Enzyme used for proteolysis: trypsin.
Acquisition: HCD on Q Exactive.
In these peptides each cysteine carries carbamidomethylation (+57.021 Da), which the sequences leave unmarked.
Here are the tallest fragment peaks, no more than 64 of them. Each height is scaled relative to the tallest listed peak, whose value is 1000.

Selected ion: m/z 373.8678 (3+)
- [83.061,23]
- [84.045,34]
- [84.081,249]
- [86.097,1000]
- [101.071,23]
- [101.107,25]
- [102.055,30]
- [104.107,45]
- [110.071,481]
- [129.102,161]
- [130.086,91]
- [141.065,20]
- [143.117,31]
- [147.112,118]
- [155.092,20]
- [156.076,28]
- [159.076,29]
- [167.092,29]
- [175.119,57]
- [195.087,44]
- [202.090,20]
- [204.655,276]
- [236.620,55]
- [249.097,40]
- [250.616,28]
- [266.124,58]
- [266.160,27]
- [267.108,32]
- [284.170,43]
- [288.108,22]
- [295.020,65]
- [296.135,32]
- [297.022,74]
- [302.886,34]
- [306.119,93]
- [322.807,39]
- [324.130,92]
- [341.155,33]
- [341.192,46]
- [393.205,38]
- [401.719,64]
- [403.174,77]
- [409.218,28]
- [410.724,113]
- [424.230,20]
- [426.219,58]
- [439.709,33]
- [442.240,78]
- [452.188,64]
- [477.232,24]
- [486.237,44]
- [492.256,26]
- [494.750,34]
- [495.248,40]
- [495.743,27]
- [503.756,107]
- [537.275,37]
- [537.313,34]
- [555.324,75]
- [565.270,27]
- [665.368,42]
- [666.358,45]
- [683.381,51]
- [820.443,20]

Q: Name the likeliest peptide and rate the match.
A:
  IGEHQLTGHK	99%

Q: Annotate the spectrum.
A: 86.097 -> imm(L/I), 110.071 -> imm(H), 84.081 -> imm(K-NH3), 129.102 -> y1-H2O, 147.112 -> y1, 410.724 -> y7^2+, 503.756 -> y9^2+, 306.119 -> internal-GEH-H2O, 324.130 -> internal-GEH, 130.086 -> y1-NH3, 442.240 -> y4, 555.324 -> y5, 401.719 -> y7-H2O^2+, 452.188 -> internal-GEHQ, 266.124 -> internal-HQ, 683.381 -> y6, 341.192 -> y3, 666.358 -> y6-NH3, 195.087 -> internal-GH, 284.170 -> y2, 665.368 -> y6-H2O, 495.248 -> y9-NH3^2+, 249.097 -> internal-EH-H2O, 537.275 -> a5, 537.313 -> y5-H2O, 84.045 -> imm(E-H2O), 494.750 -> y9-H2O^2+, 267.108 -> internal-EH, 296.135 -> internal-TGH, 143.117 -> a2, 102.055 -> imm(E), 159.076 -> internal-TG, 167.092 -> internal-GH-CO, 409.218 -> internal-LTGH, 565.270 -> b5, 266.160 -> y2-H2O, 101.107 -> imm(K), 101.071 -> imm(Q), 141.065 -> internal-TG-H2O, 424.230 -> y4-H2O, 820.443 -> y7

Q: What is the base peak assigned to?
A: The peak at m/z 86.097 belongs to imm(L/I), i.e. the immonium ion of leucine or isoleucine.

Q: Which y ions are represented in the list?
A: y1, y2, y3, y4, y5, y6, y7 and y9.

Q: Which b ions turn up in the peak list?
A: b5.

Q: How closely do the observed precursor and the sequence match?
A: Computed m/z 373.8684, giving -1.5 ppm error.